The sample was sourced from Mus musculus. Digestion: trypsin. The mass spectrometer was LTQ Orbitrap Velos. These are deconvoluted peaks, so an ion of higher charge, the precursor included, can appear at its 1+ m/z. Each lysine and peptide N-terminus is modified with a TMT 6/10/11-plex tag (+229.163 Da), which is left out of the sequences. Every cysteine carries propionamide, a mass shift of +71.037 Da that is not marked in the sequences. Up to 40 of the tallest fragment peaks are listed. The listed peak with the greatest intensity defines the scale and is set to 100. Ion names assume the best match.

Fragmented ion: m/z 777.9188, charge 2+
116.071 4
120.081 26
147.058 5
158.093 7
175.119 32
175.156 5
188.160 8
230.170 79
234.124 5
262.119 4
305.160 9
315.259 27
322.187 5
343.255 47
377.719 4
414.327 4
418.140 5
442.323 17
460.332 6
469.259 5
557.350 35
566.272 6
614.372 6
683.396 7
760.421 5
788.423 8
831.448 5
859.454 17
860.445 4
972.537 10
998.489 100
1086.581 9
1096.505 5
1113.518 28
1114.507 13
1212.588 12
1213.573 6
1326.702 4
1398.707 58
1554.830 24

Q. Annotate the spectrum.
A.
175.119: y1 +R
322.187: y2 +F
469.259: y3 +F
998.489: y8
1113.518: y9 +N(+0.98)
1212.588: y10 +V
343.255: b1 +L
442.323: b2 +V
557.350: b3 +N(+0.98)
614.372: b4 +G
788.423: b5 +C
859.454: b6 +A
972.537: b7 +L
1086.581: b8 +N
158.093: y1-NH3
305.160: y2-NH3
566.272: y4-NH3
315.259: a1
414.327: a2
760.421: a5
1554.830: parent
234.124: internal NF-CO
262.119: internal NF
418.140: internal N(+0.98)GCA
120.081: immonium F
230.170: whole tag

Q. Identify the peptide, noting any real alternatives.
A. LVN(+0.98)GCALNFFR - 0.99

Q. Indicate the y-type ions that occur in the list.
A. y1, y2, y3, y8, y9 and y10.

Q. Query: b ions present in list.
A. b1, b2, b3, b4, b5, b6, b7 and b8.

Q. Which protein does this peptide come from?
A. NADH dehydrogenase [ubiquinone] 1 alpha subcomplex subunit 8 (Ndufa8, Q9DCJ5), residues 62 to 72.

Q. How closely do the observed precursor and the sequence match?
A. We calculate m/z 777.9186, so the error is +0.2 ppm.